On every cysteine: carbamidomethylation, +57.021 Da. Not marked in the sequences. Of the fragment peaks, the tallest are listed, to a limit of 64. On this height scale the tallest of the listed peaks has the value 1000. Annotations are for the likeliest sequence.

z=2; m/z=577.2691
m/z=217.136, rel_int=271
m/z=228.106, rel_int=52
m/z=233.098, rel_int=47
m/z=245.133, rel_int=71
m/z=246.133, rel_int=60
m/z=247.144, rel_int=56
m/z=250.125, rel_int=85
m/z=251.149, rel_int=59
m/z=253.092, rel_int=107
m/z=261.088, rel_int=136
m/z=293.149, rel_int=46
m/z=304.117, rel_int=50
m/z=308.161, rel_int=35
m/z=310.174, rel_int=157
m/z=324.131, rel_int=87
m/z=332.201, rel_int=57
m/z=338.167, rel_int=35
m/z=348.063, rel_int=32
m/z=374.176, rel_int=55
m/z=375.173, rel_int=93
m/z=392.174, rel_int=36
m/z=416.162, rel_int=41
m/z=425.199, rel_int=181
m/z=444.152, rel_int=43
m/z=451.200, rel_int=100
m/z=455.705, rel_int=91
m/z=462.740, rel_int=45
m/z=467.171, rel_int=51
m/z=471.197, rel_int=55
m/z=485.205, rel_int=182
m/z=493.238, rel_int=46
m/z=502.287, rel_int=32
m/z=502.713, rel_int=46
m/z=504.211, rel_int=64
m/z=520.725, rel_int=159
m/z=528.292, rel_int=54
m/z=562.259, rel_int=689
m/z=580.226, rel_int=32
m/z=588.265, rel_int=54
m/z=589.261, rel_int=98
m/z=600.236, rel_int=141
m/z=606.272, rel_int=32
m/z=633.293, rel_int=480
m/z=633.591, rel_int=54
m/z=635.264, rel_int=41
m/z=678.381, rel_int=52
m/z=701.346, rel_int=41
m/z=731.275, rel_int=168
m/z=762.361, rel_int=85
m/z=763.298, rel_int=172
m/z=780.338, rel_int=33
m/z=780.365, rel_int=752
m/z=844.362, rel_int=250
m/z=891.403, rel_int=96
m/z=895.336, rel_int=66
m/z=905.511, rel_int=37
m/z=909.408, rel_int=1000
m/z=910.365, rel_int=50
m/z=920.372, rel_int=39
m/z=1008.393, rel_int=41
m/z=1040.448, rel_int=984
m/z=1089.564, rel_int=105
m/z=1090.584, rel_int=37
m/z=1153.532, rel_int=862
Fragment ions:
310.174: y2 +YK
425.199: y3 +D
562.259: y4 +H
633.293: y5 +A
780.365: y6 +F
909.408: y7 +E
1040.448: y8 +M
520.725: y8 2+
245.133: b2 +IM
374.176: b3 +E
844.362: b7
504.211: b8 2+ +Y
293.149: y2-NH3
762.361: y6-H2O
891.403: y7-H2O
217.136: a2
1153.532: parent
253.092: int. HD
261.088: int. ME
324.131: int. AHD
471.197: int. FAHD
First choice: IMEFAHDYK
Certainty: 0.99
PTMs: none
Molecular formula: C53H76N12O15S
Calculated monoisotopic mass: 1152.5274 Da
Matched intensity: 71%
Source protein: Nucleotide exchange factor SIL1 (SIL1, Q08199)
Protein positions: 158-166
Protein's organism: Saccharomyces cerevisiae
Measured neutral mass: 1152.524 Da

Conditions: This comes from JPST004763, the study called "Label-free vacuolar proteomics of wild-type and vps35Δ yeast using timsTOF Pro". The sample was taken from Saccharomyces cerevisiae. Recorded for this sample: strain: BY4741; material: isolated vacuoles; genotype: vps35 deletion; time: stationary phase. Digested with trypsin. Data were collected on timsTOF Pro.